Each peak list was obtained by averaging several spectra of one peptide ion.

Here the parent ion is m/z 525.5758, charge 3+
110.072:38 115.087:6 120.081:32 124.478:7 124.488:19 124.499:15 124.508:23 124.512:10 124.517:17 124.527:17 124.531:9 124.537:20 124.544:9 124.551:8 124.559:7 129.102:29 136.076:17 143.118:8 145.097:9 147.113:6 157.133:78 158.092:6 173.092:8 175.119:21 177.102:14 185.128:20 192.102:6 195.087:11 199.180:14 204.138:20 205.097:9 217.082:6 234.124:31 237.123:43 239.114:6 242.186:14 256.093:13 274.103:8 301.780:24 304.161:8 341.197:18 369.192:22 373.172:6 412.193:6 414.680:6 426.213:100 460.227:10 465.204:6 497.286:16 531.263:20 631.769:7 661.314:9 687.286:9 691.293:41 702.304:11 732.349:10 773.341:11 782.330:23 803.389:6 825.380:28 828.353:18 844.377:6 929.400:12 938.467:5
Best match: ALQGFETHC[Carbamidomethyl]ANNGR
P(correct): 99%
Modified residues: carbamidomethylation on C9 | Elemental formula: C64H99N23O22S | Calculated monoisotopic mass: 1573.7056 Da | Matched intensity: 30% | Backbone bonds with an ion: 8 of 13 | From protein: Regulatory protein AtoC (atoC, Q06065) | Order not fixed by the main ion series: A1-L2, G4-E6, N11-G13
Matched peaks: imm(H) at 110.072, imm(F) at 120.081, a(2) at 157.133, y(1)-NH3 at 158.092, y(1) at 175.119, b(2) at 185.128, y(7)^2 at 414.680, y(4) at 460.227, y(8)^2 at 465.204, y(5) at 531.263, y(11)^2 at 631.769, y(12)-NH3^2 at 687.286, y(6) at 691.293, y(7) at 828.353, y(8) at 929.400

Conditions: Origin (species): Escherichia coli. Peptide fragmentation: HCD.